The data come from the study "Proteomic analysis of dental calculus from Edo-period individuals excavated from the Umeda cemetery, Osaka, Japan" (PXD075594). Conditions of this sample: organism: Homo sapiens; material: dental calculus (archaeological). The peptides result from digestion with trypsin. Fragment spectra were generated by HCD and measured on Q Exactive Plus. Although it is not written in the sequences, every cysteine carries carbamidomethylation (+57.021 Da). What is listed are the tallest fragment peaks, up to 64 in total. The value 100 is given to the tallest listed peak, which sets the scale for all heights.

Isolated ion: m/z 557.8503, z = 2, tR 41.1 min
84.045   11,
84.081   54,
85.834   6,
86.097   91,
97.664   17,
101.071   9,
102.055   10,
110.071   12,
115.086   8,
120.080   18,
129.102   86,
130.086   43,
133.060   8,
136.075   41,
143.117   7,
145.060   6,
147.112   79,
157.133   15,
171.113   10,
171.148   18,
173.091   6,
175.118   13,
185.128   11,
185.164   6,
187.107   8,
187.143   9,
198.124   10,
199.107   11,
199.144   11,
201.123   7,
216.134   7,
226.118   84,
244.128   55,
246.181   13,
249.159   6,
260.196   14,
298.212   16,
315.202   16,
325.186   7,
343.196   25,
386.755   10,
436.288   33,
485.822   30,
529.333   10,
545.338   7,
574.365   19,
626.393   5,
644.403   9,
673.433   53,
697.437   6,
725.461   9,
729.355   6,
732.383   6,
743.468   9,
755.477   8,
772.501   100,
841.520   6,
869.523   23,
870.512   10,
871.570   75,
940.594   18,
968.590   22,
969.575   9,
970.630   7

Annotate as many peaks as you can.
y1 (147.112) | y2 (246.181) | y5 (574.365) | y6 (673.433) | y7 (772.501) | y7++ (386.755) | y8 (871.570) | y8++ (436.288) | y9 (970.630) | y9++ (485.822) | y10++ (529.333) | b2 (145.060) | b3 (244.128) | b4 (343.196) | b7 (697.437) | b9 (869.523) | b10 (968.590) | y1-H2O (129.102) | y1-NH3 (130.086) | y7-NH3 (755.477) | b3-H2O (226.118) | b4-H2O (325.186) | a3 (216.134) | a4 (315.202) | a9 (841.520) | a10 (940.594) | int(AV-CO) (143.117) | int(AV) (171.113) | int(VV-CO) (171.148) | int(TA) (173.091) | int(SV) (187.107) | int(VV) (199.144) | int(VVV) (298.212) | Imm-K-NH3 (84.081)

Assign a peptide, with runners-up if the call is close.
GSVVVVRTAVK
Probability correct: 99%

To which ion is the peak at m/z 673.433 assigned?
Assignment for m/z 673.433: y6, i.e. the last 6 residues (VRTAVK), charge 1+.

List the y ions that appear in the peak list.
y1, y2, y5, y6, y7, y8, y9 and y10.